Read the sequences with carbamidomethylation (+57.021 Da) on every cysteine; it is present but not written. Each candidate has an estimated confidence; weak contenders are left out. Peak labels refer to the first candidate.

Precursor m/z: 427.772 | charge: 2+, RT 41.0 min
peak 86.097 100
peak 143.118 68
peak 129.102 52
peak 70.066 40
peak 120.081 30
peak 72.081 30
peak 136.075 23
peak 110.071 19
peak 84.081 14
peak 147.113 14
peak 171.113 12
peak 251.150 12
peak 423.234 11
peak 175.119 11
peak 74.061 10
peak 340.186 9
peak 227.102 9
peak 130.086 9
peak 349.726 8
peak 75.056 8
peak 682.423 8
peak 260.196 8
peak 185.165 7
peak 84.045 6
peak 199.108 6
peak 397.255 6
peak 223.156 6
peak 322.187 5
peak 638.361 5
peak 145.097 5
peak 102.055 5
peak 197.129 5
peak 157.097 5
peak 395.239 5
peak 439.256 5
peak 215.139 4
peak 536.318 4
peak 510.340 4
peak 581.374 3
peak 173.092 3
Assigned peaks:
mz,ion
147.11,y1+
260.20,y2+
349.73,y6++
157.10,b2+
130.09,y1-NH3+
129.10,a2+
197.13,VP internal
199.11,PE-CO internal
227.10,PE internal
340.19,PEL internal
439.26,VPEL internal
70.07,Imm-P
72.08,Imm-V
84.05,Imm-E-H2O
84.08,Imm-K-NH3
86.10,Imm-L/I
102.06,Imm-E
What it could be:
#1 GVPELVLK: 90%
Mods: none
Intensity explained: 55%
Cleavages seen: 3 of 7
Organism: Homo sapiens
Measured neutral mass: 853.529 Da
Order taken from the database: G1-V2, P3-V6

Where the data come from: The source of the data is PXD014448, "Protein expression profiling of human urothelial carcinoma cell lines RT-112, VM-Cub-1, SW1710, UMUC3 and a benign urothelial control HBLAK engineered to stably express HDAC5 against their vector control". The biological material was derived from Homo sapiens. Recorded for this sample: strain: UM-UC-3; material: cultured cells; genotype: HDAC5 overexpression (lentiviral); health: urothelial carcinoma; medium: DMEM GlutaMAX with 10% fetal calf serum. The proteins had been digested by trypsin. Spectra were acquired by HCD fragmentation; the instrument was Q Exactive.